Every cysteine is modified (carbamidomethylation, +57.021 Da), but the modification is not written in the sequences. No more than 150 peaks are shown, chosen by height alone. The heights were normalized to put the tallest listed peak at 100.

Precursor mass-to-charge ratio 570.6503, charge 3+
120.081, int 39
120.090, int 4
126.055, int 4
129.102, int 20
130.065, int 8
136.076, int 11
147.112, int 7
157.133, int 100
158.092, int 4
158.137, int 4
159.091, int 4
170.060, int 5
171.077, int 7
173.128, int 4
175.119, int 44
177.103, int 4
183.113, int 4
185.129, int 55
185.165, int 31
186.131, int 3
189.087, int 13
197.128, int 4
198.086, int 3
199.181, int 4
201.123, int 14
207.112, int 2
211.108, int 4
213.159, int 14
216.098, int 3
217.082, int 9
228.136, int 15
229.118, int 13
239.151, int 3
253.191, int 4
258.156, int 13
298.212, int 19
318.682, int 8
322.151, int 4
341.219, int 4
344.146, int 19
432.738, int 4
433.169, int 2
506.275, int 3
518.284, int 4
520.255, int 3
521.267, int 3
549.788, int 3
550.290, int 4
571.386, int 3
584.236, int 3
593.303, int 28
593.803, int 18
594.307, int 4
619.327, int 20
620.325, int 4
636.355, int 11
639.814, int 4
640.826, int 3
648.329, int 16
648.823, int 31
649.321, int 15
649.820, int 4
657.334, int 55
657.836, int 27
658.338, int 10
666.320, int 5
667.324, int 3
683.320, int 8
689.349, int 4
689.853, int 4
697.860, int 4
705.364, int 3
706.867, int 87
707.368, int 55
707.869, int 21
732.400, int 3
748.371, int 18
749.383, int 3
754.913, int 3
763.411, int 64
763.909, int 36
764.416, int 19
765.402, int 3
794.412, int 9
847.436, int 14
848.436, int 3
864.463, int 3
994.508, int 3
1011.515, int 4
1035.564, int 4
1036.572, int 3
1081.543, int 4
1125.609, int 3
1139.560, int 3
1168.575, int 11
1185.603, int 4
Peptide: AIIVQSSFVETGFRR - 99%
Matched intensity: 80%; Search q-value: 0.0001; Precursor neutral mass: 1708.929 Da
Annotation:
120.08  imm. F
157.13  a2
158.09  y1-NH3
158.14  a2 13C
175.12  y1
185.13  b2
185.17  internal IV-CO
186.13  b2 13C
198.09  internal QS-H2O
201.12  internal VE-CO
211.11  internal VE-H2O
213.16  internal IV
216.10  internal QS
228.14  internal VQ
229.12  internal VE
298.21  b3
318.68  y5²⁺
341.22  internal IVQ
432.74  y7²⁺
506.28  y8²⁺
518.28  y4-NH3
549.79  y9²⁺
550.29  y9²⁺ 13C
593.30  y10²⁺
593.80  y10²⁺ 13C
594.31  y10²⁺ 13C2
619.33  y5-NH3
620.33  y5-NH3 13C
636.36  y5
648.33  y11-H2O²⁺
648.82  y11-NH3²⁺
649.32  y11-NH3²⁺ 13C
649.82  y11-NH3²⁺ 13C2
657.33  y11²⁺
657.84  y11²⁺ 13C
658.34  y11²⁺ 13C2
697.86  y12-H2O²⁺
706.87  y12²⁺
707.37  y12²⁺ 13C
707.87  y12²⁺ 13C2
748.37  y6-NH3
763.41  y13²⁺
763.91  y13²⁺ 13C
764.42  y13²⁺ 13C2
765.40  y6
847.44  y7-NH3
848.44  y7-NH3 13C
864.46  y7
994.51  y8-NH3
1081.54  y9-NH3
1168.58  y10-NH3
1185.60  y10

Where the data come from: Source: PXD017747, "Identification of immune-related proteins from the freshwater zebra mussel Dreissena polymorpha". organism=Dreissena polymorpha. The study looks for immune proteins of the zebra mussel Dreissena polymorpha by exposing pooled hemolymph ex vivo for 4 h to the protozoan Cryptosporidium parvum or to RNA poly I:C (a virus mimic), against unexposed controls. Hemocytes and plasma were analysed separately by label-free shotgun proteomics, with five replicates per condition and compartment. enzyme=trypsin. Spectra were acquired on Q Exactive HF.